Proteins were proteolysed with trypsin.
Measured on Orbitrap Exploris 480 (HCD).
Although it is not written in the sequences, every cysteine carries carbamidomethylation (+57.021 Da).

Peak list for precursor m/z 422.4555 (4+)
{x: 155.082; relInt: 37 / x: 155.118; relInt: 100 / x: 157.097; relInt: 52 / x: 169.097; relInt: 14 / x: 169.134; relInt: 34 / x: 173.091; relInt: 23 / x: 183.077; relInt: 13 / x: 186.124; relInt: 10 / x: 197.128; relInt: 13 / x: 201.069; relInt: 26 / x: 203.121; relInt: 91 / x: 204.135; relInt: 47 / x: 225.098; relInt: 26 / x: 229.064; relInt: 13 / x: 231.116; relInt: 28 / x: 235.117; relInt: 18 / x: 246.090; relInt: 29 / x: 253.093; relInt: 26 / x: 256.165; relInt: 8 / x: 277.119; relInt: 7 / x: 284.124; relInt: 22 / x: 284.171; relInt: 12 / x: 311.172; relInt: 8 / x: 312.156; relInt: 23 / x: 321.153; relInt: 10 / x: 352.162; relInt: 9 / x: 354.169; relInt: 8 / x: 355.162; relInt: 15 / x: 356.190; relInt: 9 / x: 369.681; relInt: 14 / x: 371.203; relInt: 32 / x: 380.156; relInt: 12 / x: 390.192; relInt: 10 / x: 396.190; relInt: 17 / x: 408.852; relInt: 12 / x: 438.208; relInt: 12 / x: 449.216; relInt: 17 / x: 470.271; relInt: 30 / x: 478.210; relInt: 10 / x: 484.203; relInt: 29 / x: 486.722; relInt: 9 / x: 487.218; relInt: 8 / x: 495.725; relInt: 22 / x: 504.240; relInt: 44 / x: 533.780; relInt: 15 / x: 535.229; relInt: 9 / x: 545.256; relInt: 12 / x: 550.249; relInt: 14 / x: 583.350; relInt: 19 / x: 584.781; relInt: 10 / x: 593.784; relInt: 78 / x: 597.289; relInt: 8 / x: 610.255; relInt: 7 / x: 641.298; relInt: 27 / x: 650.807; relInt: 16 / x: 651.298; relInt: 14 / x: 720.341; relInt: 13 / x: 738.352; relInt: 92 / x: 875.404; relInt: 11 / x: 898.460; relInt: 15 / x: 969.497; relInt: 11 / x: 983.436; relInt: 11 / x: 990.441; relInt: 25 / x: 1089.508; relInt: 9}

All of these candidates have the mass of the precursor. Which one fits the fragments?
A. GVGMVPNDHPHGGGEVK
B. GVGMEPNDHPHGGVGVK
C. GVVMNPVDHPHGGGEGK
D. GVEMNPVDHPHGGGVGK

The peptide is GVVMNPVDHPHGGGEGK (C). Matching b and y ions: 2 for A, 1 for B, 18 for C and 2 for D.

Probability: 0.99
Peak labels: 204.135 = y2+, 390.192 = y4+, 504.240 = y6+, 641.298 = y7+, 321.153 = y7++, 738.352 = y8+, 369.681 = y8++, 875.404 = y9+, 438.208 = y9++, 990.441 = y10+, 495.725 = y10++, 1089.508 = y11+, 545.256 = y11++, 593.784 = y12++, 396.190 = y12+++, 650.807 = y13++, 157.097 = b2+, 256.165 = b3+, 186.124 = y2-H2O+, 487.218 = y6-NH3+, 720.341 = y8-H2O+, 486.722 = y10-H2O++, 584.781 = y12-H2O++, 311.172 = NPV internal, 312.156 = PVD internal, 352.162 = VDH internal, 449.216 = PVDH internal, 535.229 = PHGGGE internal